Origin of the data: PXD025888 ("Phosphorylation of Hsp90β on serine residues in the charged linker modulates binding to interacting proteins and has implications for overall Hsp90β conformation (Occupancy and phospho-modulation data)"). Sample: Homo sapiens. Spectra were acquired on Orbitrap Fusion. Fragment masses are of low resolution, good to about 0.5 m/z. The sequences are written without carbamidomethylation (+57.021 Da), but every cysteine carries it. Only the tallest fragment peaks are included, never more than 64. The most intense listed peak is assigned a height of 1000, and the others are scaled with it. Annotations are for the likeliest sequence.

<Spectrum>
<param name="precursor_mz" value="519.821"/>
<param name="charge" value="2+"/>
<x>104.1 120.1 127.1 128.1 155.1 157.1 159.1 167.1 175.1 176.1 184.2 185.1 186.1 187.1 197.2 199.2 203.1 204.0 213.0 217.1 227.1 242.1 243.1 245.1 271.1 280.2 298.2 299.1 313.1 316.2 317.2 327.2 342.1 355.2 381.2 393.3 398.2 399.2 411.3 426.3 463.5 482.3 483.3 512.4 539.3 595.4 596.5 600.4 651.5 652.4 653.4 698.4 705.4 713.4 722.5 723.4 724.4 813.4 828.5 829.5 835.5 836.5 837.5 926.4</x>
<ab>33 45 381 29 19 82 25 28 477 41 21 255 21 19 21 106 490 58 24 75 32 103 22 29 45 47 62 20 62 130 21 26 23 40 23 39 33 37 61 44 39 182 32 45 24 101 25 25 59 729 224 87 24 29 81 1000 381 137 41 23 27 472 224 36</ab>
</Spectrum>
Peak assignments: M immonium 104.1, y1-H2O 167.1, a2 175.1, y1 185.1, b2 203.1, y2-H2O 280.2, b3 316.2, y3-H2O 393.3, y3 411.3, b5-H2O 426.3, y4 482.3, y4 13C 483.3, b6-H2O 539.3, y5 595.4, y5 13C 596.5, a7 600.4, y6 652.4, y6 13C 653.4, y7-H2O 705.4, a8 713.4, y7 723.4, y7 13C 724.4, y8 836.5, y8 13C 837.5
Hits:
1) AMIAGLALLR(+10.01): 99%
Chemical formula: C40[13C]6H85N9[15N]4O11S
Theoretical neutral mass: 1037.6295 Da
Intensity explained: 71%
Backbone bonds with an ion: 7 of 9
Measured neutral mass: 1037.627 Da
Stretches of unproven order: A1-M2